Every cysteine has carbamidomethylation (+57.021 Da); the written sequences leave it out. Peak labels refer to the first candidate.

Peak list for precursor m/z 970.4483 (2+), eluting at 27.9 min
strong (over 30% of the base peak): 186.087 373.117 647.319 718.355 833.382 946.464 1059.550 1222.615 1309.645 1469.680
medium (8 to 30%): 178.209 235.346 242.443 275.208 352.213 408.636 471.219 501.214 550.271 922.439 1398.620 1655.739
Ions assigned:
275.208 y2
550.271 y4
647.319 y5
718.355 y6
833.382 y7
946.464 y8
1059.550 y9
1222.615 y10
1309.645 y11
1469.680 y12
1655.739 y14
186.087 b2
471.219 b5
373.117 internal PCD
501.214 internal PCDK
Proposed sequence: ANVGECSYLIDAPCDKK
Confidence: 0.99
Chemical formula: C81H130N22O29S2 | Cleavages seen: 12 of 16 | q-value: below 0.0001 | Protein match: YD repeat protein (Fjoh_0606, A5FMC0) | Protein positions: 1512-1528 | Neutral mass: 1938.882 Da

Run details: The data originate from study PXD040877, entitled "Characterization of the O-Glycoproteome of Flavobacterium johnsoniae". Taxonomy: Flavobacterium johnsoniae UW101. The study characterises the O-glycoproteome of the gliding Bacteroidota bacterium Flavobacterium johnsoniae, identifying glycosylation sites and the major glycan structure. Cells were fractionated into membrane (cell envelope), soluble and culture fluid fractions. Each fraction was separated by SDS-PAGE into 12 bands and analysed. The digestion used trypsin. MS instrument: Orbitrap Fusion Lumos.